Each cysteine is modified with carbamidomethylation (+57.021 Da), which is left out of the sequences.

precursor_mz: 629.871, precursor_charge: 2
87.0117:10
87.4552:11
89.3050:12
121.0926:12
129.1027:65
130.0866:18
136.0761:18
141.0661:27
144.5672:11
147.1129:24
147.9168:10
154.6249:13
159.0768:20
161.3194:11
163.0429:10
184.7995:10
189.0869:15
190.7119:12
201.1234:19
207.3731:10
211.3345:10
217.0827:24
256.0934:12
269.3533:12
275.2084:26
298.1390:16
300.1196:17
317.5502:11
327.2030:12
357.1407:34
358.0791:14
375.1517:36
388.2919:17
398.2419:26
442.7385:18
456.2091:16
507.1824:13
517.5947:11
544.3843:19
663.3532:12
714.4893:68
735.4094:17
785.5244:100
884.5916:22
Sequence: GTDTVAGIGVIKK (very high, 99%)
Modifications: none; Theoretical neutral mass: 1257.7293 Da; Matched intensity: 64%; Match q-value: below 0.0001; Neutral mass: 1257.727 Da
Annotated peaks: y1-H2O (129.1027), y1-NH3 (130.0866), b2-H2O (141.0661), y1 (147.1129), b2 (159.0768), int(TD-CO) (189.0869), int(TV) (201.1234), int(TD) (217.0827), b3-H2O (256.0934), y2 (275.2084), int(GIGV) (327.2030), b4-H2O (357.1407), b4 (375.1517), y3 (388.2919), b5-H2O (456.2091), y5 (544.3843), y7 (714.4893), y8 (785.5244), y9 (884.5916)

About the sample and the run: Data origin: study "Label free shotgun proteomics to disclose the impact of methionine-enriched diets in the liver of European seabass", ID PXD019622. The sample was obtained from Dicentrarchus labrax. Sample conditions: material: liver; time: 85 days of feeding. Digestion: trypsin. Spectrometer: Q Exactive.